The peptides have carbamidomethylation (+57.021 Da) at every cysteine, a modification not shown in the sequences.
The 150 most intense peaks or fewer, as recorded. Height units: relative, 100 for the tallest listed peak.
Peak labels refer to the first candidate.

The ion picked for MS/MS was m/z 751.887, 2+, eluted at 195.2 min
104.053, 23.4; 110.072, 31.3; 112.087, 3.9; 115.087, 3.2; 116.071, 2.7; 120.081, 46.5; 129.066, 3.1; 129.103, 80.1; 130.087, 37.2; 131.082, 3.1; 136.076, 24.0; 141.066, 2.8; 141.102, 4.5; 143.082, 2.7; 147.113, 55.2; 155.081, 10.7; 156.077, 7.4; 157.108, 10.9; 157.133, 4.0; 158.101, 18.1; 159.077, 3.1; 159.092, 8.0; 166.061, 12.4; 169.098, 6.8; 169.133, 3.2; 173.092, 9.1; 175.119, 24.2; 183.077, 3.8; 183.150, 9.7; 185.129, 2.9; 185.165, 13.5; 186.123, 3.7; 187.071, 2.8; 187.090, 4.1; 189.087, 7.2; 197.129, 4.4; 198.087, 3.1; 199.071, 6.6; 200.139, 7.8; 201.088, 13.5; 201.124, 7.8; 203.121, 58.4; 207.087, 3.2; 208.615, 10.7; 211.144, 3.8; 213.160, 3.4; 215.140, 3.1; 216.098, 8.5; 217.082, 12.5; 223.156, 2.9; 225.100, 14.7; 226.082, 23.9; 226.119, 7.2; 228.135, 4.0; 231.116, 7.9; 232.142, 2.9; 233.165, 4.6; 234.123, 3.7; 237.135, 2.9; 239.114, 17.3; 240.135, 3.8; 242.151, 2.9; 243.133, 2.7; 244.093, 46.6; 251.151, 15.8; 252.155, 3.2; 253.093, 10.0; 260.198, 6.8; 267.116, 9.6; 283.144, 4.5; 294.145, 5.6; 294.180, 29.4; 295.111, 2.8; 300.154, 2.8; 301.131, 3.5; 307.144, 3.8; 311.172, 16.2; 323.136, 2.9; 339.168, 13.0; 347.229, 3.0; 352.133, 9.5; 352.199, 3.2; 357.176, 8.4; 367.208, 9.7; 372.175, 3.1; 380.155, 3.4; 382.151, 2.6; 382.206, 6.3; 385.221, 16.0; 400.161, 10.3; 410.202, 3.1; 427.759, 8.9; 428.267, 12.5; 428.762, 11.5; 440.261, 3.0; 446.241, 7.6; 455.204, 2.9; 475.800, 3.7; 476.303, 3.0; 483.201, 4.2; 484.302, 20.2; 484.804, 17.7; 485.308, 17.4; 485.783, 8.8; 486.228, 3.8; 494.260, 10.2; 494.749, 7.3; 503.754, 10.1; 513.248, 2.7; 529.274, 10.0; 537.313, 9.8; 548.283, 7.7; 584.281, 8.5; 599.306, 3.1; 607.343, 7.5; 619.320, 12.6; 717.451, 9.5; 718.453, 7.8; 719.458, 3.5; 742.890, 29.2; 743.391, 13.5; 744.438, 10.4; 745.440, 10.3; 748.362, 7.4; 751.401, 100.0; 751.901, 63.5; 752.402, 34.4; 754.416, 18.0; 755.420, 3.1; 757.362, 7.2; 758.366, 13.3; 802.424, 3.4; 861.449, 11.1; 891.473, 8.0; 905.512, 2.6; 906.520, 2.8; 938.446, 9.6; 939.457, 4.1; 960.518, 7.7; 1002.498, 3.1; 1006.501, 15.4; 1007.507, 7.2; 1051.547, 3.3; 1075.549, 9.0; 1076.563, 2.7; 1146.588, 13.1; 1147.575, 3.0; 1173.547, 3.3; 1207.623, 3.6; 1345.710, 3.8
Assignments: 147.11 is y1 | 385.22 is y3 | 548.28 is y4 | 619.32 is y5 | 748.36 is y6 | 861.45 is y7 | 960.52 is y8 | 1075.55 is y9 | 1146.59 is y10 | 244.09 is b2 | 357.18 is b3 | 129.10 is y1-H2O | 130.09 is y1-NH3 | 367.21 is y3-H2O | 529.27 is y9-H2O(2+) | 226.08 is b2-H2O | 339.17 is b3-H2O | 410.20 is b4-H2O | 938.45 is b9-NH3 | 216.10 is a2 | 300.15 is int. IAD | 110.07 is imm H | 136.08 is imm Y | 939.46 is b9-NH3 M+1
Peptide: ENIADVLEAYHTK
Certainty: high
Mods: none | Molecular formula: C66H103N17O23 | Matched intensity: 27% | Bonds covered: 10 of 12 | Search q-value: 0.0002 | Source protein: 3-hydroxyisobutyryl-CoA hydrolase (HIBCH, A0ABI7ZCK7) | Location: 238-250 | Taxon: Felis catus | Observed mass: 1501.759 Da

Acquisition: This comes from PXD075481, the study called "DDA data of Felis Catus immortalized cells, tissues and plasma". Species: Felis catus. Sample conditions: material: brain tissue; health: healthy. Digestion protease: trypsin. The spectra come from Q Exactive HF, and fragmentation was by HCD.